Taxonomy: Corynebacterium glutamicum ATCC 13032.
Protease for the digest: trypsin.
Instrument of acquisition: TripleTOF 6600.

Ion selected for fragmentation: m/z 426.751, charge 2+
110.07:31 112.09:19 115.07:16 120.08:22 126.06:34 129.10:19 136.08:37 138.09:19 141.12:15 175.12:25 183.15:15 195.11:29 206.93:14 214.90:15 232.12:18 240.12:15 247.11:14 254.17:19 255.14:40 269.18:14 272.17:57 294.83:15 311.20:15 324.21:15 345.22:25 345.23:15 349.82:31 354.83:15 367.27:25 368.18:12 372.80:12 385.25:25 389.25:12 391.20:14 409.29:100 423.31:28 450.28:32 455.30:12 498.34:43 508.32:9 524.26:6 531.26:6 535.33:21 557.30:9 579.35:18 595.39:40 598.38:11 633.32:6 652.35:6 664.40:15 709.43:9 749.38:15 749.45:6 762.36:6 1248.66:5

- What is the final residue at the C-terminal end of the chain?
  R = arginine.

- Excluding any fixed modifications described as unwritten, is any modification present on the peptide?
  Yes, the following: acetylation on the N-terminus.

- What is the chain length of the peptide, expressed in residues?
  It contains 7 residues.

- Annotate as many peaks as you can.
  y1 +R	175.12
y4 +IIP	498.34
y5 +P	595.39
y6 +N	709.43
imm. R-17	112.09

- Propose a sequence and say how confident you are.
  [+42.0106]-TNPIIPR [99%]

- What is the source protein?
  2-C-methyl-D-erythritol 2,4-cyclodiphosphate synthase (ispF, Q8NMB9), residues 2 to 8.